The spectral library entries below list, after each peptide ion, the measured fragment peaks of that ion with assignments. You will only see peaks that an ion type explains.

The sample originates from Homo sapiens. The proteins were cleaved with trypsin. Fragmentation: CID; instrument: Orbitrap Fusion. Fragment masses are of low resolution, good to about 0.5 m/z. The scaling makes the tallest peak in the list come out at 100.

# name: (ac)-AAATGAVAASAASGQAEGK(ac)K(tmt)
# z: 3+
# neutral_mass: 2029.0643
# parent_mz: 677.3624
# mz,Relative intensity,ion
376.27,79,y1
485.20,21,b6
494.92,34,y7^2
538.44,57,y8^2
546.46,27,y2
573.80,75,y9^2
584.12,31,b7
603.34,49,y3
609.43,56,y10^2
643.96,63,y11-H2O^2
655.39,100,b8
656.45,54,b8 isotope
724.03,46,y13^2
726.34,33,b9
732.29,31,y4
773.43,27,y14^2
813.47,22,b10
818.96,26,b19-H2O^2
828.08,86,b19^2
837.61,43,y16^2
888.12,32,y17^2
955.53,31,b12
1042.65,19,b13
$$$$
Certainty: 0.99

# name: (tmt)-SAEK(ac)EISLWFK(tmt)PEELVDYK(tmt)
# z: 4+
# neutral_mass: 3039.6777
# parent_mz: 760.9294
# mz,Relative intensity,ion
376.44,21,y1
465.33,9,b6^2
508.80,13,b7^2
539.31,15,y2
565.38,9,b8^2
607.53,16,b11^3
611.46,10,y8^2
654.33,40,y3
655.47,10,y3 isotope
658.48,38,b9^2
705.01,6,y13^3
731.94,17,b10^2
742.73,18,y14^3
789.97,39,y9^2
796.55,27,b16^3
816.44,9,b5
835.04,8,b17^3
863.64,40,y10^2
889.32,15,b18^3
910.75,100,b11^2
956.70,54,y11^2
1221.60,11,y8
$$$$
Certainty: 0.99

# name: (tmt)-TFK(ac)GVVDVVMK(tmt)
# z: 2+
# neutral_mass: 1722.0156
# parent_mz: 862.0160
# mz,Relative intensity,ion
376.34,40,y1
507.25,26,y2
606.29,29,y3
648.32,30,b3
705.46,99,y4 or b4
804.44,56,b5
852.94,49,precursor-H2O^2
903.61,32,b6
990.77,20,a7
1018.69,100,y7
1075.72,50,y8
1117.75,23,b8
1216.82,23,b9
$$$$
Certainty: 0.99

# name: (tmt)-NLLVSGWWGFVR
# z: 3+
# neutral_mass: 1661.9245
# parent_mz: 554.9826
# mz,Relative intensity,ion
332.88,16,y5^2
421.35,21,y3
425.77,22,y6^2
454.52,13,y7^2
478.26,100,y4
479.35,18,y4 isotope
497.84,66,y8^2
500.31,61,b7^2
570.38,38,b3
593.41,94,b8^2
621.80,30,b9^2
664.52,88,y5
669.55,59,b4
695.38,16,b10^2
744.89,26,b11^2
756.45,15,b5
813.40,38,b6
850.50,17,y6
907.42,13,y7
994.52,14,y8
999.75,29,b7
$$$$
Certainty: 0.99

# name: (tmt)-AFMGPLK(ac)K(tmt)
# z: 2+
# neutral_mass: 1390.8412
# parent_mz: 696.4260
# mz,Relative intensity,ion
301.20,28,b1
376.28,55,y1
448.24,52,b2
551.37,14,a3
579.39,73,b3
636.39,55,b4
642.54,33,y3-NH3
687.57,54,precursor-H2O^2
756.63,56,y4
813.65,100,y5
846.41,27,b6
944.69,52,y6
1016.76,37,b7
1091.72,53,y7
$$$$
Certainty: 0.99

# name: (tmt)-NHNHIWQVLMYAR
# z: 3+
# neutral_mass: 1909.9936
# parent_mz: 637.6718
# mz,Relative intensity,ion
344.33,31,b1
366.87,100,b4^2
409.10,23,y3
423.28,69,b5^2
458.13,12,b9^3
481.19,8,b2
507.43,7,b6-H2O^2
516.28,31,b6^2
522.21,7,y4-H2O
580.23,63,b7^2
590.28,9,y9^2
595.41,22,b3
630.15,20,b8^2
631.75,12,precursor-H2O^3
653.29,34,y5
658.87,9,y10^2
732.52,21,b4
752.25,44,b10^2 or y6
845.49,14,b5
880.46,38,y7
1066.59,87,y8
1067.52,27,y8 isotope
1179.58,10,y9
$$$$
Certainty: 0.99